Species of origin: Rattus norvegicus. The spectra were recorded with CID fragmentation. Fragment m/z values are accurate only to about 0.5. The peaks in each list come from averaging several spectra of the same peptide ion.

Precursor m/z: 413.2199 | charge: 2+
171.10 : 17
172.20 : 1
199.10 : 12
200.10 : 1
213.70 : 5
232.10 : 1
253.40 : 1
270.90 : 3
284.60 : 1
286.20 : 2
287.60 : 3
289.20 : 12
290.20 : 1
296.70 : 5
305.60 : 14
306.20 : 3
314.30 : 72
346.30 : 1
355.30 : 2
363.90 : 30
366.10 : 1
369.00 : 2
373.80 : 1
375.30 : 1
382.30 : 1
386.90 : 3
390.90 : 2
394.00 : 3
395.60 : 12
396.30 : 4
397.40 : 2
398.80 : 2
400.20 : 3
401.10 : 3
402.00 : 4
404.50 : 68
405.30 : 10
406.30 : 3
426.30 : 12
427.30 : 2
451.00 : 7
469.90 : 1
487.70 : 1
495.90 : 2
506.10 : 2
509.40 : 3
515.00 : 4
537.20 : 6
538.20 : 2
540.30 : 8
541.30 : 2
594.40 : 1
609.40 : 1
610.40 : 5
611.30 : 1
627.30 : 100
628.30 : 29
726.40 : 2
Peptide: VVSNHGGR
Posterior probability: 0.99
Monoisotopic mass: 824.4253 Da; Matched intensity: 75%; Bonds covered: 5 of 7; Stretches of unproven order: G6-R8
Peak labels: 289.20 y3, 426.30 y4, 213.70 y4++, 540.30 y5, 627.30 y6, 314.30 y6++, 363.90 y7++, 199.10 b2, 286.20 b3, 400.20 b4, 537.20 b5, 171.10 a2, 404.50 prec-H2O++, 427.30 y4 iso1, 538.20 b5 iso1, 541.30 y5 iso1, 628.30 y6 iso1